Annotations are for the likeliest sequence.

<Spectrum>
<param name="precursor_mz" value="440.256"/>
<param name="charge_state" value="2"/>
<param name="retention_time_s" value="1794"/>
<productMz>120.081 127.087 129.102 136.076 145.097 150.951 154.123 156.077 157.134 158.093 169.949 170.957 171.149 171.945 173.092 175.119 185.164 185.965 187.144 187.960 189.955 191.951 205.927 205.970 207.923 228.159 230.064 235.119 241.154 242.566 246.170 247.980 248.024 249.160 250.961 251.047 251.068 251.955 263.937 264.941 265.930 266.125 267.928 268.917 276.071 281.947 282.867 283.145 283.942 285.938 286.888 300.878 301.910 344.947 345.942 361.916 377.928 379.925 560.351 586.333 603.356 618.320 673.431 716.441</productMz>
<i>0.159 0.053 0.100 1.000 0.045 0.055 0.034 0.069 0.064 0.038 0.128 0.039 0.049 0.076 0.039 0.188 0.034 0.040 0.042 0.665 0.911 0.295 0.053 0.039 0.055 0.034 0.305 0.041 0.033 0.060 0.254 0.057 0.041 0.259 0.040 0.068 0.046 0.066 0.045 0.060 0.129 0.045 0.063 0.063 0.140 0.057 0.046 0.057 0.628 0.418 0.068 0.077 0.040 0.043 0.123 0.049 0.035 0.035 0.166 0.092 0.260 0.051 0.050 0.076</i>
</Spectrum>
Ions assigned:
175.119: y1
603.356: y5
716.441: y6
158.093: y1-NH3
586.333: y5-NH3
249.160: a2
136.076: imm(Y)
Best hit: YLGTK[+43.0058]VR
Confidence in the match: 50%
Measured neutral mass: 878.497 Da

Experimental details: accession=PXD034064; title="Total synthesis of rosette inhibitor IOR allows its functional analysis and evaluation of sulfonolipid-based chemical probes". Photoaffinity probe (7.5 µM) labelling with UV crosslinking, then click chemistry to biotin-TAMRA. Streptavidin enrichment with on-bead trypsin/Lys-C digestion, or in-gel digestion. Nano-LC on a 50 cm C18 column, DDA on Q Exactive Plus/HF. Digested with trypsin.